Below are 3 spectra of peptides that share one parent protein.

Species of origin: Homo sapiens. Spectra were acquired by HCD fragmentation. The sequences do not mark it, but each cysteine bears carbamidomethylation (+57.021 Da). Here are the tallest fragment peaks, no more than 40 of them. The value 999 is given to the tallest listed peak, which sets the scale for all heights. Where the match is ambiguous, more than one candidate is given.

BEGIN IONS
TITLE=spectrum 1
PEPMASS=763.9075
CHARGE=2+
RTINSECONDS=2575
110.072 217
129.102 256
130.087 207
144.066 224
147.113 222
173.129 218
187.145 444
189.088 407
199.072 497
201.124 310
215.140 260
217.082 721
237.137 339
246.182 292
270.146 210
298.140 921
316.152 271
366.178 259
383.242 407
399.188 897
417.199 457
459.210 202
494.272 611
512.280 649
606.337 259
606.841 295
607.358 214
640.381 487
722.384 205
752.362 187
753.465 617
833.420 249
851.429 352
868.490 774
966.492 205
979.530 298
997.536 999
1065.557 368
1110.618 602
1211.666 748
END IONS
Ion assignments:
147.113  y1 +K
246.182  y2 +V
383.242  y3 +H
512.280  y4 +E
640.381  y5 +K
753.465  y6 +I
868.490  y7 +D
997.536  y8 +E
1110.618  y9 +L
1211.666  y10 +T
606.337  y10(2+)
217.082  b2 +DT
316.152  b3 +V
417.199  b4 +T
129.102  y1-18
130.087  y1-17
494.272  y4-18
979.530  y8-18
199.072  b2-18
298.140  b3-18
399.188  b4-18
189.088  a2
173.129  int TV-28
187.145  int TL-28
201.124  int TV
215.140  int TL
237.137  int HV
366.178  int EHV
459.210  int TLED
110.072  imm H
606.841  y10(2+)+i
Proposed peptide: DTVTLEDIKEHVK
How sure: 99%

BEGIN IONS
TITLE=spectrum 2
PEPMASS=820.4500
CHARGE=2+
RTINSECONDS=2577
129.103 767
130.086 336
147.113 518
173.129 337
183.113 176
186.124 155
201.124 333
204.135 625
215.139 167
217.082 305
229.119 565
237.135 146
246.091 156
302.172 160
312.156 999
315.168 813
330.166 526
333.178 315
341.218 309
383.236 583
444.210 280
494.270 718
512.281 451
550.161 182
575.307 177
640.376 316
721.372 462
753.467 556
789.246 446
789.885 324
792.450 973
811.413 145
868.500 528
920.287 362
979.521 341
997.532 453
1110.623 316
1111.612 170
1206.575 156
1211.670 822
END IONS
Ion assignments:
147.113  y1 +K
383.236  y3 +HV
512.281  y4 +E
640.376  y5 +K
753.467  y6 +I
868.500  y7 +D
997.532  y8 +E
1110.623  y9 +L
1211.670  y10 +T
229.119  b2 +LD
330.166  b3 +T
129.103  y1-18
130.086  y1-17
494.270  y4-18
979.521  y8-18
312.156  b3-18
201.124  a2
302.172  a3
215.139  int TL
217.082  int DT
237.135  int HV
Proposed peptide: LDTVTLEDIKEHVK
How sure: 99%

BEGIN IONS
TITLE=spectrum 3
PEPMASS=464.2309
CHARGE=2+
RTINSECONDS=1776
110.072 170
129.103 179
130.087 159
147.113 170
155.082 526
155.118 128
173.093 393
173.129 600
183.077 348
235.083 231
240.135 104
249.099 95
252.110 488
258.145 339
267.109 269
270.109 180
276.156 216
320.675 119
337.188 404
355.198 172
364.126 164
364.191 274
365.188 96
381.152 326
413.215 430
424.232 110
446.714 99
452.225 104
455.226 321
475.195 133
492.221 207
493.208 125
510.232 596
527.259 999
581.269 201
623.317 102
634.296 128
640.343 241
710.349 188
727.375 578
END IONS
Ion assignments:
147.113  y1 +K
276.156  y2 +E
413.215  y3 +H
527.259  y4 +N
640.343  y5 +I
320.675  y5(2+)
727.375  y6 +S
364.191  y6(2+)
129.103  y1-18
130.087  y1-17
258.145  y2-18
510.232  y4-17
623.317  y5-17
710.349  y6-17
183.077  b2-18
270.109  b3-18
634.296  b6-18
173.093  a2
455.226  precursor-18(2+)
249.099  int HE-18
252.110  int NH
267.109  int HE
381.152  int NHE
452.225  int SINH
110.072  imm H
Proposed peptide: EASINHEK
How sure: 99%

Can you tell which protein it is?
26S proteasome non-ATPase regulatory subunit 3 (PSMD3, O43242).

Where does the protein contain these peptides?
LDTVTLEDIKEHVK (67-80), DTVTLEDIKEHVK (68-80), EASINHEK (448-455).

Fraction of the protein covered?
Out of 534 residues, 22; that is 4%.